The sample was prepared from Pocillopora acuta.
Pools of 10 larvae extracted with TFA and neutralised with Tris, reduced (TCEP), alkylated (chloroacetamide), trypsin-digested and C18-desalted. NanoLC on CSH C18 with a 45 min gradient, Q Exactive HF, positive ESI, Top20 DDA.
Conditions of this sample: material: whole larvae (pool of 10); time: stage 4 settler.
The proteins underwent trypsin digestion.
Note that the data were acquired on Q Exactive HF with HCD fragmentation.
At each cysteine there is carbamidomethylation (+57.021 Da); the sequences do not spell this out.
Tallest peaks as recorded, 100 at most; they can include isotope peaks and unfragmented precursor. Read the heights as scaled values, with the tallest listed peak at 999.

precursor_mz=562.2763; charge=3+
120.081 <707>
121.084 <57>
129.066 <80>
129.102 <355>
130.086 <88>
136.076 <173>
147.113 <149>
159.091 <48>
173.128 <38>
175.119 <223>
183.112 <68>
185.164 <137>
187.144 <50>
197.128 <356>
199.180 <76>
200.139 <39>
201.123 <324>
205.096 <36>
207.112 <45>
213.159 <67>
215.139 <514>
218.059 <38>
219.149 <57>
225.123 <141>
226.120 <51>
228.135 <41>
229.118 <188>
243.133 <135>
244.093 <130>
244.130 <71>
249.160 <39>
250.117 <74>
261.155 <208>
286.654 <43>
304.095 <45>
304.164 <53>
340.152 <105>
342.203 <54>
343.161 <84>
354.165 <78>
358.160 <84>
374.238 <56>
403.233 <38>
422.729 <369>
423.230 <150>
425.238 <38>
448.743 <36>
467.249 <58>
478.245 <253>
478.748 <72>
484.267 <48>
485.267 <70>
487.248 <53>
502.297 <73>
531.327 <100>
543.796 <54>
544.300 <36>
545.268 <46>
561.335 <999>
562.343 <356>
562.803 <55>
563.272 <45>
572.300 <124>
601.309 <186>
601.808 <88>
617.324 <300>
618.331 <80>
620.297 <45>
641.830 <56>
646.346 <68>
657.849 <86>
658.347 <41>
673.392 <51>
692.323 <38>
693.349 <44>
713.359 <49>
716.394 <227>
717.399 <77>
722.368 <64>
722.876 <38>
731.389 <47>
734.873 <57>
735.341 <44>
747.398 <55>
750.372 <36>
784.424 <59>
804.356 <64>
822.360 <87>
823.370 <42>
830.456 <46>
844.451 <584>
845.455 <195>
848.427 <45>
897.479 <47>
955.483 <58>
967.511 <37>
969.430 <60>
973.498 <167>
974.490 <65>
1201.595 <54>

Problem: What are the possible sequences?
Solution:
- NYKDVDSFVDQINK (prob. 0.99)

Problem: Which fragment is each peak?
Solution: 120.081 = immonium F | 129.102 = y1-H2O | 617.324 = y5 | 716.394 = y6 | 261.155 = y2 | 136.076 = immonium Y | 147.113 = y1 | 130.086 = y1-NH3 | 822.360 = b7 | 343.161 = int VDQ | 618.331 = y5 isotope | 717.399 = y6 isotope | 250.117 = a2 | 502.297 = y4 | 244.130 = y2-NH3 | 485.267 = y4-NH3 | 804.356 = b7-H2O | 969.430 = b8 | 121.084 = immonium F isotope | 374.238 = y3 | 620.297 = b5 | 823.370 = b7 isotope
Another precursor seems to contribute: EIEIDIEPTDKVER, charge 3, m/z 562.63; its peaks: 175.119 = y1 | 243.133 = b2 | 531.327 = y4 | 646.346 = y5 | 747.398 = y6 | 844.451 = y7 | 973.498 = y8 | 1201.595 = y10